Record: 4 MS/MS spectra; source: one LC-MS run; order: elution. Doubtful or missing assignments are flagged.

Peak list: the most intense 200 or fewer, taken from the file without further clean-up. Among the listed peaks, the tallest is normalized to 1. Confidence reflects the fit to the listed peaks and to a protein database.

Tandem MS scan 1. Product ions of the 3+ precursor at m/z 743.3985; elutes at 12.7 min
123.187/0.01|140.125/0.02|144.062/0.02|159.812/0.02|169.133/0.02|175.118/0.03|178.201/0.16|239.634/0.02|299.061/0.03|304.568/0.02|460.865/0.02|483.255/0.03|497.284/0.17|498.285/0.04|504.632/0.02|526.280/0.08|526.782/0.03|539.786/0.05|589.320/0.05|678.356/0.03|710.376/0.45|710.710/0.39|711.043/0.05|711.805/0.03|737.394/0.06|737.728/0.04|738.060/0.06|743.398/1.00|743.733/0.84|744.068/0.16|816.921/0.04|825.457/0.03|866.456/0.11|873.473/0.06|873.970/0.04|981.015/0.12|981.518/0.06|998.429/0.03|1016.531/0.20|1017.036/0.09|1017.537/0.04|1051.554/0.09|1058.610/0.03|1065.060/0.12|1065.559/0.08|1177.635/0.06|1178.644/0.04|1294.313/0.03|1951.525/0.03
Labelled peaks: 169.133 -> a2, 175.118 -> y1, 483.255 -> b5, 497.284 -> y4, 498.285 -> y4 13C, 526.280 -> y9 2+, 526.782 -> y9 2+ 13C, 589.320 -> b11 2+, 710.376 -> y19 3+, 710.710 -> y19 3+ 13C, 711.043 -> y19 3+ 13C2, 737.394 -> prec-H2O 3+, 737.728 -> prec-H2O 3+ 13C, 738.060 -> prec-H2O 3+ 13C2, 743.398 -> prec 3+, 743.733 -> prec 3+ 13C, 744.068 -> prec 3+ 13C2, 825.457 -> y7, 866.456 -> b16 2+, 873.473 -> y15 2+, 873.970 -> y15 2+ 13C, 981.015 -> y17 2+, 981.518 -> y17 2+ 13C, 1016.531 -> y18 2+, 1017.036 -> y18 2+ 13C, 1017.537 -> y18 2+ 13C2, 1051.554 -> y9, 1065.060 -> y19 2+, 1065.559 -> y19 2+ 13C, 1177.635 -> b11, 1178.644 -> b11 13C
Best match: VPASQPRPESKPESQIPPQR
Assignment confidence: 90%
Theoretical neutral mass: 2227.1709 Da
Precursor error: +1.2 ppm
Neutral mass: 2227.174 Da
Order not shown by the fragments: S4-Q5, P6-K11, P12-E13, S14-I16, P17-Q19

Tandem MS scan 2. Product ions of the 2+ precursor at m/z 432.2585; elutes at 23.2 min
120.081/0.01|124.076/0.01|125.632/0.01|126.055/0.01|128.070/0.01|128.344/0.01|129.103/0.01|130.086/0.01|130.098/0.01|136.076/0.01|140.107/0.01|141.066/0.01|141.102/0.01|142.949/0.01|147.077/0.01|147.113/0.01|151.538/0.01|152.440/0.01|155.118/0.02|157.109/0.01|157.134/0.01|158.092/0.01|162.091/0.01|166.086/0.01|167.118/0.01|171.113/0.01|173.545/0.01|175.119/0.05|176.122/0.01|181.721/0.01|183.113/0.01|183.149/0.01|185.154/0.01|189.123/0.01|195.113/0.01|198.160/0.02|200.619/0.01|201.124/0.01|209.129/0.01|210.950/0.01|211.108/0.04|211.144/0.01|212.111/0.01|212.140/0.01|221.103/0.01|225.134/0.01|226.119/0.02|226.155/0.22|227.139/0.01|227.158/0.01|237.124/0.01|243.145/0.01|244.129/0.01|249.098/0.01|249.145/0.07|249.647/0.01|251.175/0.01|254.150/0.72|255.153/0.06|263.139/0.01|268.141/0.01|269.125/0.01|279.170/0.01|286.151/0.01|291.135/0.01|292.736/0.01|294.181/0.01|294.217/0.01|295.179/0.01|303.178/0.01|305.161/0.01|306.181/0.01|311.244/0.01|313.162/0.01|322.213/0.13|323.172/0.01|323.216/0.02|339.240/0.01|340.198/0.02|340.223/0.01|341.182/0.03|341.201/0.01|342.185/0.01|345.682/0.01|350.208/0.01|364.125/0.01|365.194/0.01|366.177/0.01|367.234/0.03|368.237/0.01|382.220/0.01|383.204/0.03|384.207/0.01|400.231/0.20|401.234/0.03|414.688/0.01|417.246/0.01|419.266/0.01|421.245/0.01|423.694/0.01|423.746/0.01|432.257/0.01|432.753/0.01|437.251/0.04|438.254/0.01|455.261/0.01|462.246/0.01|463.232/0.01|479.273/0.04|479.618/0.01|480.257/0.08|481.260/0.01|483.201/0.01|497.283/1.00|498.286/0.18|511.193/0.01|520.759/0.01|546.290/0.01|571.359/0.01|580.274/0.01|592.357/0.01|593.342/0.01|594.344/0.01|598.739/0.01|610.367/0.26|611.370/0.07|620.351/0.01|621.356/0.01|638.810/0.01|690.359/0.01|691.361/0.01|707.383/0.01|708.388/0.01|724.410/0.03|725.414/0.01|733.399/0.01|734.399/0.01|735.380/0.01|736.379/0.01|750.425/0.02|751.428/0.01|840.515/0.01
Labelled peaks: 140.107 -> b1, 157.109 -> y1-H2O, 158.092 -> y1-NH3, 167.118 -> int(PP-CO), 175.119 -> y1, 176.122 -> y1 13C, 183.149 -> int(IP-CO), 195.113 -> int(PP), 211.144 -> int(IP), 226.119 -> int(PQ), 226.155 -> a2, 227.158 -> a2 13C, 237.124 -> b2-NH3, 249.145 -> y4 2+, 249.647 -> y4 2+ 13C, 254.150 -> b2, 255.153 -> b2 13C, 286.151 -> y2-NH3, 303.178 -> y2, 323.172 -> int(PPQ), 339.240 -> a3, 350.208 -> b3-NH3, 367.234 -> b3, 368.237 -> b3 13C, 382.220 -> y3-H2O, 383.204 -> y3-NH3, 384.207 -> y3-NH3 13C, 400.231 -> y3, 401.234 -> y3 13C, 423.746 -> prec-NH3 2+, 432.257 -> prec 2+, 479.273 -> y4-H2O, 480.257 -> y4-NH3, 481.260 -> y4-NH3 13C, 497.283 -> y4, 498.286 -> y4 13C, 593.342 -> y5-NH3, 594.344 -> y5-NH3 13C, 610.367 -> y5, 611.370 -> y5 13C, 707.383 -> y6-NH3, 708.388 -> y6-NH3 13C, 724.410 -> y6, 725.414 -> y6 13C
Best match: [+26.0157]-INIPPQR
Assignment confidence: 85%
Theoretical neutral mass: 862.5025 Da
Precursor error: -0.0 ppm
Neutral mass: 862.502 Da
Order not shown by the fragments: none

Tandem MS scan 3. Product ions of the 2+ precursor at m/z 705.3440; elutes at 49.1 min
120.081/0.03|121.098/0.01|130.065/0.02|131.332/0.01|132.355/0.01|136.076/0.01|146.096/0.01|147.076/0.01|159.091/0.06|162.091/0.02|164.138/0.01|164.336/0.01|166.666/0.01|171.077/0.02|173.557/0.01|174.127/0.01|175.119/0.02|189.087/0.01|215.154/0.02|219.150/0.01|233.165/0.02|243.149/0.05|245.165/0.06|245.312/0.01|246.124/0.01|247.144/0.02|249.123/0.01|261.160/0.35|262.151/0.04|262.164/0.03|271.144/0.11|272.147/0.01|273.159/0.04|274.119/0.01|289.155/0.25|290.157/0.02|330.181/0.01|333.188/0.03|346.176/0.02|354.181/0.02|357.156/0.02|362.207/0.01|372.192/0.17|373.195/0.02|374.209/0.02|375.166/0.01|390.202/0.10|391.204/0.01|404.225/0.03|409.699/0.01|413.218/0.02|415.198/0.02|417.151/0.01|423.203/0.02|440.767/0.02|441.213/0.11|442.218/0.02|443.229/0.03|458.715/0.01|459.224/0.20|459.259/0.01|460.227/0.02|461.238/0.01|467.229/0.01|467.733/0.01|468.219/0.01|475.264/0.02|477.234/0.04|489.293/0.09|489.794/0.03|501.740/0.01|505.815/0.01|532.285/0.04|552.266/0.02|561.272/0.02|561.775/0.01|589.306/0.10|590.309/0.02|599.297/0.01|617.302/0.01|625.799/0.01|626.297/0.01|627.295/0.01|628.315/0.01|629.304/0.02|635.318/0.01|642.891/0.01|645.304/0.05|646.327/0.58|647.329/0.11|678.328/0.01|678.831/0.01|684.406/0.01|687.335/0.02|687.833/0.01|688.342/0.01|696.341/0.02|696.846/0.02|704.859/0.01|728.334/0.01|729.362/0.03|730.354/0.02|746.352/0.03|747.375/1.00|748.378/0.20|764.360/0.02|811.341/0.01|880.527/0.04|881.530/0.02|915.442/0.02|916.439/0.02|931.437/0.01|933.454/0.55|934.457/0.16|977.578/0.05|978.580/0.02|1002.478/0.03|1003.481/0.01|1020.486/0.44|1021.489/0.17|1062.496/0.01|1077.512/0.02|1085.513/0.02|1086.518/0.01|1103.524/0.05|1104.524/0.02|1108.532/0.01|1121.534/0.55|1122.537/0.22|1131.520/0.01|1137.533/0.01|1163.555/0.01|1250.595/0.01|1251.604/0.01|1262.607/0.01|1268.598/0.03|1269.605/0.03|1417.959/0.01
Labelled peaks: 120.081 -> Imm-F, 159.091 -> Imm-W, 171.077 -> int(TS-H2O), 175.119 -> y1, 189.087 -> int(TS), 246.124 -> int(SW-CO), 249.123 -> int(FT), 261.160 -> a2, 262.151 -> y2, 262.164 -> a2 13C, 271.144 -> b2-H2O, 272.147 -> b2-H2O 13C, 274.119 -> int(SW), 289.155 -> b2, 290.157 -> b2 13C, 333.188 -> y3, 357.156 -> int(TSW-H2O), 362.207 -> a3, 372.192 -> b3-H2O, 373.195 -> b3-H2O 13C, 375.166 -> int(TSW), 390.202 -> b3, 391.204 -> b3 13C, 404.225 -> y4, 458.715 -> y10-NH3 2+, 459.224 -> b4-H2O, 460.227 -> b4-H2O 13C, 467.229 -> y10 2+, 467.733 -> y10 2+ 13C, 475.264 -> y5, 477.234 -> b4, 501.740 -> y11-H2O 2+, 532.285 -> y6, 552.266 -> y12-H2O 2+, 561.272 -> y12 2+, 561.775 -> y12 2+ 13C, 589.306 -> y7, 590.309 -> y7 13C, 625.799 -> y13-H2O 2+, 626.297 -> y13-NH3 2+, 628.315 -> y8-H2O, 629.304 -> y8-NH3, 645.304 -> b5-H2O, 646.327 -> y8, 647.329 -> y8 13C, 696.341 -> prec-H2O 2+, 696.846 -> prec-H2O 2+ 13C, 729.362 -> y9-H2O, 730.354 -> y9-NH3, 746.352 -> b6-H2O, 747.375 -> y9, 748.378 -> y9 13C, 764.360 -> b6, 915.442 -> y10-H2O, 916.439 -> y10-H2O 13C, 933.454 -> y10, 934.457 -> y10 13C, 1002.478 -> y11-H2O, 1003.481 -> y11-H2O 13C, 1020.486 -> y11, 1021.489 -> y11 13C, 1103.524 -> y12-H2O, 1104.524 -> y12-H2O 13C, 1121.534 -> y12, 1122.537 -> y12 13C, 1250.595 -> y13-H2O, 1251.604 -> y13-H2O 13C, 1268.598 -> y13, 1269.605 -> y13 13C
Best match: [+42.0106]-VFTSWTGGGAAASR
Assignment confidence: 65%
Neutral mass: 1408.673 Da

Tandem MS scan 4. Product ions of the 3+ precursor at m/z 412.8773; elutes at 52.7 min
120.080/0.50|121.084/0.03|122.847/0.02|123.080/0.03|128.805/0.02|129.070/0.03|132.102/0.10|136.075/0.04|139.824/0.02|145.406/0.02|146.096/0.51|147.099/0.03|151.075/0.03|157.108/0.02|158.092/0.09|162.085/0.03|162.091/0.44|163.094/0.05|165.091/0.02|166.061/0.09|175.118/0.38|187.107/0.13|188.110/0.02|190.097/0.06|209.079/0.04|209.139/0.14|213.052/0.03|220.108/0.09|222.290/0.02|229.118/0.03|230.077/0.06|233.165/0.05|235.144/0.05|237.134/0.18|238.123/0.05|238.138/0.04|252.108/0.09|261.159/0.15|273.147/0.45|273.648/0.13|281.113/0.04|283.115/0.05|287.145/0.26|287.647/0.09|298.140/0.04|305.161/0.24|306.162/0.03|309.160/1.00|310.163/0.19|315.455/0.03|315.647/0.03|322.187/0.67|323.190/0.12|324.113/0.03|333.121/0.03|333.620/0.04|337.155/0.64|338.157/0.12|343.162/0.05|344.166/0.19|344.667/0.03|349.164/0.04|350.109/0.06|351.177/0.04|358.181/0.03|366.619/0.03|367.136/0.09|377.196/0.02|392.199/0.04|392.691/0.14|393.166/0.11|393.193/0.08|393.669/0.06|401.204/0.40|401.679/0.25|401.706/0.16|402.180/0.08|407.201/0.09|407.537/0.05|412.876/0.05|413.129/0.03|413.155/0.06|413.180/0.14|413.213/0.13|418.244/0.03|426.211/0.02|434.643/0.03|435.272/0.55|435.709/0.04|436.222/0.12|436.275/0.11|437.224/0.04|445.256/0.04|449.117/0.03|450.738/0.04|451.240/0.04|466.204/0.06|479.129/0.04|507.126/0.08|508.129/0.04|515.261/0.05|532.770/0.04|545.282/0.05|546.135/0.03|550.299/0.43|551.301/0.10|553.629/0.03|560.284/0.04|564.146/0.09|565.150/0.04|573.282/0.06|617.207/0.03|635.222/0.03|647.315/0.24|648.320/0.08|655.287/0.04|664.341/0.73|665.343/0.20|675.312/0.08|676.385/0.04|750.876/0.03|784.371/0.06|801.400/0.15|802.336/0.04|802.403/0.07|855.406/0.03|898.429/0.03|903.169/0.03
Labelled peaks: 120.080 -> Imm-F, 121.084 -> Imm-F 13C, 136.075 -> Imm-Y, 146.096 -> a1, 147.099 -> a1 13C, 157.108 -> y1-H2O, 158.092 -> y1-NH3, 175.118 -> y1, 209.139 -> int(VH-CO), 229.118 -> int(DI), 230.077 -> int(ND), 233.165 -> int(IF-CO), 237.134 -> int(VH), 238.138 -> int(VH) 13C, 252.108 -> int(HN), 261.159 -> int(IF), 287.145 -> b4 2+, 287.647 -> b4 2+ 13C, 305.161 -> y2-NH3, 306.162 -> y2-NH3 13C, 309.160 -> a2, 310.163 -> a2 13C, 322.187 -> y2, 323.190 -> y2 13C, 337.155 -> b2, 338.157 -> b2 13C, 343.162 -> int(NDI), 344.166 -> b5 2+, 344.667 -> b5 2+ 13C, 351.177 -> int(VHN), 367.136 -> int(HND), 392.199 -> y6-H2O 2+, 392.691 -> y6-NH3 2+, 393.166 -> b6-NH3 2+, 393.193 -> y6-NH3 2+ 13C, 393.669 -> b6-NH3 2+ 13C, 401.204 -> y6 2+, 401.679 -> b6 2+, 401.706 -> y6 2+ 13C, 402.180 -> b6 2+ 13C, 407.201 -> prec-NH3 3+, 407.537 -> prec-NH3 3+ 13C, 412.876 -> prec 3+, 418.244 -> y3-NH3, 435.272 -> y3, 436.222 -> b3, 436.275 -> y3 13C, 437.224 -> b3 13C, 450.738 -> y7 2+, 451.240 -> y7 2+ 13C, 466.204 -> int(VHND), 550.299 -> y4, 551.301 -> y4 13C, 573.282 -> b4, 647.315 -> y5-NH3, 648.320 -> y5-NH3 13C, 664.341 -> y5, 665.343 -> y5 13C, 784.371 -> y6-NH3, 801.400 -> y6, 802.403 -> y6 13C
Best match: [+26.0157]-FYVHNDIFR
Assignment confidence: 85%
Theoretical neutral mass: 1235.6087 Da
Precursor error: +1.1 ppm
Neutral mass: 1235.610 Da
Order not shown by the fragments: F1-Y2

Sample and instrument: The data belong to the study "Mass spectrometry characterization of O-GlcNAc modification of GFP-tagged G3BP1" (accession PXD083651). Species listed for the study: Homo sapiens and Rattus norvegicus. The protease here was trypsin. Spectra from Orbitrap Fusion Lumos, fragmentation method HCD.